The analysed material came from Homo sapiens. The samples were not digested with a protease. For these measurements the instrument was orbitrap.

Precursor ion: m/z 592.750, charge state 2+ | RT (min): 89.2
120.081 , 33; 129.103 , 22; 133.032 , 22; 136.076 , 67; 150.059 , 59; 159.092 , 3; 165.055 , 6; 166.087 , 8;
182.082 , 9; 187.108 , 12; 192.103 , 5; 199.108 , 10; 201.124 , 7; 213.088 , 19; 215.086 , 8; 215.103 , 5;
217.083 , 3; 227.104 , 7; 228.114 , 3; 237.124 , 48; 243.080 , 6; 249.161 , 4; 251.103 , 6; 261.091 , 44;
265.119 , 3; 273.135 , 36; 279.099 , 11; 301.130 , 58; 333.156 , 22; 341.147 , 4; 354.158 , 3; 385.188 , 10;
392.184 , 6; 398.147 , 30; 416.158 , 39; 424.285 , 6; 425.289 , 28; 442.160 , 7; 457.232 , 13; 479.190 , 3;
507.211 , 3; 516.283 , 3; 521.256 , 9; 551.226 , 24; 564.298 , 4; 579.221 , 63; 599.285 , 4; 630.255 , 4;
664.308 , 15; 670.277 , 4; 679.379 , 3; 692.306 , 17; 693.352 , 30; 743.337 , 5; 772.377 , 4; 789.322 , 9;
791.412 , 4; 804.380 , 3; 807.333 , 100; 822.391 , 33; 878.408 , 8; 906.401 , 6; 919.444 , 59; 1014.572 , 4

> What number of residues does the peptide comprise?
Its length is 9 residues.

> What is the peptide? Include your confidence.
  HYDYIDVEM: 0.99

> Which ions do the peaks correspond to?
150.059 = y1+ | 279.099 = y2+ | 301.130 = b2+ | 416.158 = b3+ | 579.221 = b4+ | 692.306 = b5+ | 807.333 = b6+ | 906.401 = b7+ | 261.091 = y2-H2O+ | 398.147 = b3-H2O+ | 789.322 = b6-H2O+ | 273.135 = a2+ | 551.226 = a4+ | 664.308 = a5+ | 878.408 = a7+ | 187.108 = internal DV-CO | 215.103 = internal DV | 392.184 = internal DYI | 442.160 = internal YDY | 457.232 = internal IDVE | 507.211 = internal DYID | 136.076 = imm Y

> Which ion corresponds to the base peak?
The peak at m/z 807.333 is b6+: the first 6 residues (HYDYID), charge 1+.

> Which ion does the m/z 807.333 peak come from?
The peak at m/z 807.333 belongs to b6+, i.e. the first 6 residues (HYDYID), charge 1+.